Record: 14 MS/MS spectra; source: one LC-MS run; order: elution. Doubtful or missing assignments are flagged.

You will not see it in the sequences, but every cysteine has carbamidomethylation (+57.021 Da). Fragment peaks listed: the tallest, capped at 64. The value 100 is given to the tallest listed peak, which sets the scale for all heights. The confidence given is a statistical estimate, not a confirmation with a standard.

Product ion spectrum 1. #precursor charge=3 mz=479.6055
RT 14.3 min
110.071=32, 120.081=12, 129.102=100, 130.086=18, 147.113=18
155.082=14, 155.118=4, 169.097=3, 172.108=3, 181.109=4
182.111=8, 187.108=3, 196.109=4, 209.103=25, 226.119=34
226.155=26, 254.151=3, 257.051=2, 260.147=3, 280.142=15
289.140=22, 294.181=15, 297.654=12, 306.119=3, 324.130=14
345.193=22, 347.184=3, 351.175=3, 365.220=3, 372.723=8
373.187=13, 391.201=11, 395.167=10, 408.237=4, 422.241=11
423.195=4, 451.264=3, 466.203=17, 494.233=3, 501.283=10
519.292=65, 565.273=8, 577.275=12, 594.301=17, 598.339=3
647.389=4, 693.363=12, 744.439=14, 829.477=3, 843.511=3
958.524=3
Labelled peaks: none
Proposed peptides: no reliable match

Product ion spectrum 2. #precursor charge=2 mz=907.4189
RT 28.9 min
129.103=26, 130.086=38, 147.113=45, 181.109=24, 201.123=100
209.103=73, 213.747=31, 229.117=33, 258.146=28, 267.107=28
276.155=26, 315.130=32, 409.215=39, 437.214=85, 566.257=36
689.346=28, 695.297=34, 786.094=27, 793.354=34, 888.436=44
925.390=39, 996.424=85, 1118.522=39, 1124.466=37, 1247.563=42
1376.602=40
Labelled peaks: y1 +K at 147.113, y2 +E at 276.155, y6 at 689.346, y8 +AQ at 888.436, y10 +TE at 1118.522, y11 +E at 1247.563, y12 +E at 1376.602, b2 +DI at 229.117, b4 +AH at 437.214, b5 +E at 566.257, b6 +E at 695.297, b8 +TE at 925.390, b9 +A at 996.424, b10 +Q at 1124.466, y1-H2O at 129.103, y1-NH3 at 130.086, y2-H2O at 258.146, a2 at 201.123, a4 at 409.215, AH-CO internal at 181.109, AH internal at 209.103, HE internal at 267.107, AQD internal at 315.130
Proposed peptides:
1) DIAHEETEAQAQDVEK as its M+1 isotope	99%
Share of listed intensity explained: 92%

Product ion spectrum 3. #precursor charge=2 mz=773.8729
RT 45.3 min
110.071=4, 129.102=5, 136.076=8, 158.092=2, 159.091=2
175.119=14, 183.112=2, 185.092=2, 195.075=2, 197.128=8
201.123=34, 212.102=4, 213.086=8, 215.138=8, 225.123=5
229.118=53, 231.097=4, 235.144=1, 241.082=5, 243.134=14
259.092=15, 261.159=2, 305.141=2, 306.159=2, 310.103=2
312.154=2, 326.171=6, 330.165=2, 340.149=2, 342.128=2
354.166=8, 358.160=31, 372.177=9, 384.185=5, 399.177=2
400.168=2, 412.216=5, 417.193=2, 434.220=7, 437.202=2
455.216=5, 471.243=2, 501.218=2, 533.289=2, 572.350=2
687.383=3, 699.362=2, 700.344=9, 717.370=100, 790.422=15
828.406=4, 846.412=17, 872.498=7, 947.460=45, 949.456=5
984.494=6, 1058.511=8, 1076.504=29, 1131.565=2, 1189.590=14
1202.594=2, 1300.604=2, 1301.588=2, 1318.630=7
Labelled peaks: none
Proposed peptides: none found

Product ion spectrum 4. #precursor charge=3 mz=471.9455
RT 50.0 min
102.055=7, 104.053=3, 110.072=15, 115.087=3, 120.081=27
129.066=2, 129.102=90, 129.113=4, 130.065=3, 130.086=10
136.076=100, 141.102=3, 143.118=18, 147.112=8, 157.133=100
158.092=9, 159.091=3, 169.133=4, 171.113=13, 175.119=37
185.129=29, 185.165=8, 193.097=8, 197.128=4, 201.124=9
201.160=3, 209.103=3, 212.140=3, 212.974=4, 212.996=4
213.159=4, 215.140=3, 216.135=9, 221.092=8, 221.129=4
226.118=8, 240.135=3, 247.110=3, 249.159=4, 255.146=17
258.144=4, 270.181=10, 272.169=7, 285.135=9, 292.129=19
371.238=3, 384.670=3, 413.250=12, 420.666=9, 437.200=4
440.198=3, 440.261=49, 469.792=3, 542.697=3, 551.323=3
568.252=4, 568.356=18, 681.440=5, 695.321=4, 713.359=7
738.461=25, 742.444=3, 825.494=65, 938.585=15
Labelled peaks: none
Proposed peptides: none found

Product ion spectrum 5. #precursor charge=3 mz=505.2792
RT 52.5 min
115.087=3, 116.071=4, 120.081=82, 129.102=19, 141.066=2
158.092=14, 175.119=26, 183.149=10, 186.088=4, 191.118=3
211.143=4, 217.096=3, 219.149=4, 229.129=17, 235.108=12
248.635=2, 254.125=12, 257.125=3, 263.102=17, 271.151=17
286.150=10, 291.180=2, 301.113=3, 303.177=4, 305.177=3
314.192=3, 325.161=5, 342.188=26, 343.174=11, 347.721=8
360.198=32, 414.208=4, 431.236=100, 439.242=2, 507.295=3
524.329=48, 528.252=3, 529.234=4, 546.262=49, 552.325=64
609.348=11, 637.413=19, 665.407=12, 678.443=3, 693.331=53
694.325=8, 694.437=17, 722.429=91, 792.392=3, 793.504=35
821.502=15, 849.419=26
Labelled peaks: none
Proposed peptides: none found

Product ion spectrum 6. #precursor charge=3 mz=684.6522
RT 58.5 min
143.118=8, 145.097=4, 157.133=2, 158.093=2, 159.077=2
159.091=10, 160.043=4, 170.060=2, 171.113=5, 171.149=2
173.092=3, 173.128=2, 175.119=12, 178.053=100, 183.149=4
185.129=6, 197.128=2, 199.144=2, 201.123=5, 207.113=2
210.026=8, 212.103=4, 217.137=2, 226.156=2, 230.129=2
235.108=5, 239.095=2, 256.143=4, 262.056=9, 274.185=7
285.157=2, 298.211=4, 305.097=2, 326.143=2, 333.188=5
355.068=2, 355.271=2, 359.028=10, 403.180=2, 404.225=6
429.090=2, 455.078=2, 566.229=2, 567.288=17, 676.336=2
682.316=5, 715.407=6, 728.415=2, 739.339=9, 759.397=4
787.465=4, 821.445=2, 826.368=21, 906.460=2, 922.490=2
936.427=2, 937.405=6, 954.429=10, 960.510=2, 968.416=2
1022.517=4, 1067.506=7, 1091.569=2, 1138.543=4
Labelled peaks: y1 +R at 175.119, y3 +GT at 333.188, y4 +A at 404.225, y5 +Y at 567.288, y6 +D at 682.316, y7 +G at 739.339, y8 +S at 826.368, y9 +Q at 954.429, b2 +LS at 201.123, y1-NH3 at 158.093, y9-NH3 at 937.405, a2 at 173.128, PNN internal at 326.143, immonium W at 159.091
Proposed peptides:
1) LSADPNNWAQQSGDYAGTR as its M+1 isotope	85%
2) something unlisted	15%
Share of listed intensity explained: 29%

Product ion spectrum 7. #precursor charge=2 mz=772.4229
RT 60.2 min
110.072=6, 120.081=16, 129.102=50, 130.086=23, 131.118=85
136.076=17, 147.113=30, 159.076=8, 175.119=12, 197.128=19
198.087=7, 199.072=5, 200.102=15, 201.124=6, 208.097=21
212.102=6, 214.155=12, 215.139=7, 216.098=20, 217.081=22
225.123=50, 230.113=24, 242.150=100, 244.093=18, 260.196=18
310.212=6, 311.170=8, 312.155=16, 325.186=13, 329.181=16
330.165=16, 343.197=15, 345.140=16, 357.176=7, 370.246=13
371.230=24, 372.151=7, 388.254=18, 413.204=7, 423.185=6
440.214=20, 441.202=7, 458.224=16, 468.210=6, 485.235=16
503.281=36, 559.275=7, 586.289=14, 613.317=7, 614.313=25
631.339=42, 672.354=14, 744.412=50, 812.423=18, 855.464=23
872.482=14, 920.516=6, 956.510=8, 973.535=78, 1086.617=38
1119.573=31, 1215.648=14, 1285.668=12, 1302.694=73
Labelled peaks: none
Proposed peptides: none found

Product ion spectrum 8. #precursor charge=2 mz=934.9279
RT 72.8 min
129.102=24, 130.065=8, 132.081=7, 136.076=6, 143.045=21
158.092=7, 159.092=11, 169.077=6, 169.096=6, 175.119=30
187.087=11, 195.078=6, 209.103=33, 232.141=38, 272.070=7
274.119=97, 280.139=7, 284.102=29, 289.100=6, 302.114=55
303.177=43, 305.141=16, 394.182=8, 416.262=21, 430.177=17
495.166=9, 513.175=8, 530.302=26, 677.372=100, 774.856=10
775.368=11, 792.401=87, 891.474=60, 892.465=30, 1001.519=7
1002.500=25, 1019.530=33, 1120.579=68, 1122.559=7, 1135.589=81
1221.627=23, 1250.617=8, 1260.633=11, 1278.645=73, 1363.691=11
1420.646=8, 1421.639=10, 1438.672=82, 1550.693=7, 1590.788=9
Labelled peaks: y1 +R at 175.119, y2 +G at 232.141, y3 +A at 303.177, y4 +L at 416.262, y5 +N at 530.302, y6 +F at 677.372, y7 +D at 792.401, y8 +V at 891.474, y9 +Q at 1019.530, y10 +T at 1120.579, y11 +T at 1221.627, y12 +G at 1278.645, y13 +C at 1438.672, b2 +DW at 302.114, b3 +Q at 430.177, y1-NH3 at 158.092, y7-NH3 at 775.368, y9-H2O at 1001.519, y9-NH3 at 1002.500, y12-H2O at 1260.633, y13-NH3 at 1421.639, y14-H2O 2+ at 774.856, b2-H2O at 284.102, a2 at 274.119, QC internal at 289.100, immonium W at 159.092
Proposed peptides:
1) DWQCGTTQVDFNLAGR as its M+1 isotope	99%
Share of listed intensity explained: 74%

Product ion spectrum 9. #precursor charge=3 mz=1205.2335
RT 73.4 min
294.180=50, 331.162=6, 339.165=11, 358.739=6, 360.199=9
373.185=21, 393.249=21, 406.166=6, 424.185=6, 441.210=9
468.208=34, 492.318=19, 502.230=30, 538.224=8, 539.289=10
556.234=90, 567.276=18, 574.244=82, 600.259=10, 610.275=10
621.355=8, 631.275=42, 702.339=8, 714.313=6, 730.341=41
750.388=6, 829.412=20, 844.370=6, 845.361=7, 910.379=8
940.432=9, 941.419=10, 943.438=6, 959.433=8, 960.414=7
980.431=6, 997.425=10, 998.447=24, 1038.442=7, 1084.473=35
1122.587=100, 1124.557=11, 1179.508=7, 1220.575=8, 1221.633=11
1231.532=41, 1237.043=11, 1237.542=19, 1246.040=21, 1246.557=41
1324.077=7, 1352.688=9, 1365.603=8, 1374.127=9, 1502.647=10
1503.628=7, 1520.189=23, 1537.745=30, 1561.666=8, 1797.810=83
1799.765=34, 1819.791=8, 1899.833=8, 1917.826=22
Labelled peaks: y2 +FK at 294.180, y3 +V at 393.249, y4 +V at 492.318, y5 +E at 621.355, y6 +E at 750.388, y9 +PQF at 1122.587, y10 +V at 1221.633, y11 +M at 1352.688, y13 +GQ at 1537.745, y22 2+ at 1220.575, y28 2+ at 1520.189, b5 at 574.244, b9 at 943.438, b18 2+ at 941.419, b20 2+ +GH at 1038.442, b24 2+ at 1246.040, y14-NH3 2+ at 829.412, b4-H2O at 441.210, b5-H2O at 556.234, b24-H2O 2+ at 1237.043, b24-NH3 2+ at 1237.542, PQF internal at 373.185, PGSKDD internal at 600.259
Proposed peptides:
1) ENSKDPGSKDDGGNLGYFGHGQMVPQFEEVVFK as its M+1 isotope	85%
2) something unlisted	15%
Share of listed intensity explained: 47%

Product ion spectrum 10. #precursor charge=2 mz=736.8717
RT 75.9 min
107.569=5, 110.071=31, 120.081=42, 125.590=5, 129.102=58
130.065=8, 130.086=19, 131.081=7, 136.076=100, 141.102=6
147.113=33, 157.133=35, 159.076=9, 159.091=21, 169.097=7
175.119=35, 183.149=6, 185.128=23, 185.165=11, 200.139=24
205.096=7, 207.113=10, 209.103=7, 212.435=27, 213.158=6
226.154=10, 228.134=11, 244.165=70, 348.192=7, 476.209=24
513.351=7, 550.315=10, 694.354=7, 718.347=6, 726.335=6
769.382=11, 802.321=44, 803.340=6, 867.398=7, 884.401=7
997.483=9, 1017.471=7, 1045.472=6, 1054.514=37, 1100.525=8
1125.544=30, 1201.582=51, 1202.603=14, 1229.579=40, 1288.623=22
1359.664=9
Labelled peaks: y1 +K at 147.113, y2 +P at 244.165, y8 at 884.401, y9 +L at 997.483, y10 +G at 1054.514, y11 +A at 1125.544, y12 +Y at 1288.623, y13 +A at 1359.664, b2 +LA at 185.128, b3 +Y at 348.192, b7 at 726.335, b11 at 1100.525, b12 +E at 1229.579, y1-H2O at 129.102, y1-NH3 at 130.086, y2-H2O at 226.154, y8-NH3 at 867.398, a2 at 157.133, a12 at 1201.582, immonium F at 120.081, immonium Y at 136.076
Proposed peptides:
1) LAYAGLDVFAGEPK + a sodium ion in place of a proton (+21.982 Da) (site open)	90%

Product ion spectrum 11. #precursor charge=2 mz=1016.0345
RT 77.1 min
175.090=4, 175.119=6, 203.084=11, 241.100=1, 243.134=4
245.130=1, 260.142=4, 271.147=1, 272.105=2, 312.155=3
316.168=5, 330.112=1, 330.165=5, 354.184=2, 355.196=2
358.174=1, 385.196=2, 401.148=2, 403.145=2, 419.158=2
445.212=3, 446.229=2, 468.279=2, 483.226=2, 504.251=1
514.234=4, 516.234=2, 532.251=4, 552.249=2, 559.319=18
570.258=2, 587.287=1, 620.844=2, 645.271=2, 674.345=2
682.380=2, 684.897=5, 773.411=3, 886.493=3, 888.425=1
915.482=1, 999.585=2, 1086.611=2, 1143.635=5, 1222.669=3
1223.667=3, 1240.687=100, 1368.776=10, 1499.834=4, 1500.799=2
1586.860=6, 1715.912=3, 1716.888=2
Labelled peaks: none
Proposed peptides: no peptide assigned

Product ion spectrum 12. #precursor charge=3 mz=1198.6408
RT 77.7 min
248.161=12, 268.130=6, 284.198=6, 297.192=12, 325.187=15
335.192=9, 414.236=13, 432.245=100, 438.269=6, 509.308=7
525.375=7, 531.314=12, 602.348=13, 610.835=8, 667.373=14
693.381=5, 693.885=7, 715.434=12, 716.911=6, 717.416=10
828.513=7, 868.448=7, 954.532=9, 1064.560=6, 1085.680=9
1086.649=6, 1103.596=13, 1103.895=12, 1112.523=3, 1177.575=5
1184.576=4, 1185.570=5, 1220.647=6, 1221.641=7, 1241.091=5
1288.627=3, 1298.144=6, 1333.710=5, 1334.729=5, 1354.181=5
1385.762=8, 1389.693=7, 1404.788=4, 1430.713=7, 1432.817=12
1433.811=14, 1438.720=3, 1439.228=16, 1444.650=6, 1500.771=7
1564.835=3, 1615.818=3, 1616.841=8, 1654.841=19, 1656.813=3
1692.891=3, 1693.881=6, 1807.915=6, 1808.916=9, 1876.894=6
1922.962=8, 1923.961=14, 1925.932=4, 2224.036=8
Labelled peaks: y14 at 1385.762, y14 2+ at 693.381, y15 +D at 1500.771, y16 +D at 1615.818, y24 2+ at 1220.647, b3 +AIV at 284.198, b5 +PG at 438.269, b14 at 1404.788, b21 2+ at 1103.596, b14-H2O 2+ at 693.885, b31-NH3 2+ at 1564.835
Proposed peptides:
1) AIVPGGIINCRPVGVLVMEDDGGGDEKIIAVPSSR as its M+3 isotope	55%
2) something unlisted	45%

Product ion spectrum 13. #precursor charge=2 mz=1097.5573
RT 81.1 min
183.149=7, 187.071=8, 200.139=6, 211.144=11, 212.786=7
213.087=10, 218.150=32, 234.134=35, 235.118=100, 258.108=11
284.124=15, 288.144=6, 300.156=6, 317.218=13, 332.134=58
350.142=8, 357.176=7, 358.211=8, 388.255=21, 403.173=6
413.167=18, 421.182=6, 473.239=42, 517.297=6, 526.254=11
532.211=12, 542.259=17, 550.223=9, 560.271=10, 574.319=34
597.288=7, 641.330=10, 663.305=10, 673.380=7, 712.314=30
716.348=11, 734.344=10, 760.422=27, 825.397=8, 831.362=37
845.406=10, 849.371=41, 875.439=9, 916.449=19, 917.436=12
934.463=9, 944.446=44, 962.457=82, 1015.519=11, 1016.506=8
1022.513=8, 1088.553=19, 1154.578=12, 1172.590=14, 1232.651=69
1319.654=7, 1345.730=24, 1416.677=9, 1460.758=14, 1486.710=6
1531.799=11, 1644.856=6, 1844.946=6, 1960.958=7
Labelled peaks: none
Proposed peptides: no peptide assigned

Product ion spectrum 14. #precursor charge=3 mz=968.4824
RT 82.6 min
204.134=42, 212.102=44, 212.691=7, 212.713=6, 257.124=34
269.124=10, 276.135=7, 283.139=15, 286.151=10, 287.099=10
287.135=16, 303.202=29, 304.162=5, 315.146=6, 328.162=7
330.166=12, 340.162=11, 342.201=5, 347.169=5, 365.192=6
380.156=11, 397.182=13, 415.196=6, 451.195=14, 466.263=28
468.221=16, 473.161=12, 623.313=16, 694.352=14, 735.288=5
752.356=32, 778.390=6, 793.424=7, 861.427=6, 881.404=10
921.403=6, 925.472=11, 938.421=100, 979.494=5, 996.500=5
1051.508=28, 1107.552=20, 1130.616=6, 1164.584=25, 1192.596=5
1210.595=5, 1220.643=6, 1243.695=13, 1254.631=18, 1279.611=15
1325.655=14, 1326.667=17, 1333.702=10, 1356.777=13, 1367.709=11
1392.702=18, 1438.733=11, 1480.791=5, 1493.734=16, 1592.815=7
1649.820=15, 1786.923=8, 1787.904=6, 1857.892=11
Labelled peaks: none
Proposed peptides: no reliable match

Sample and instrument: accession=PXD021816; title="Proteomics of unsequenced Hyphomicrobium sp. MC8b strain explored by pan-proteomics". The sample was taken from Hyphomicrobium sp. MC8b. Sample details: strain: MC8b; material: cells; medium: mineral minimal medium; time: exponential phase; genome: PRJEB40967. Proteins were proteolysed with trypsin. Instrument: Q Exactive HF.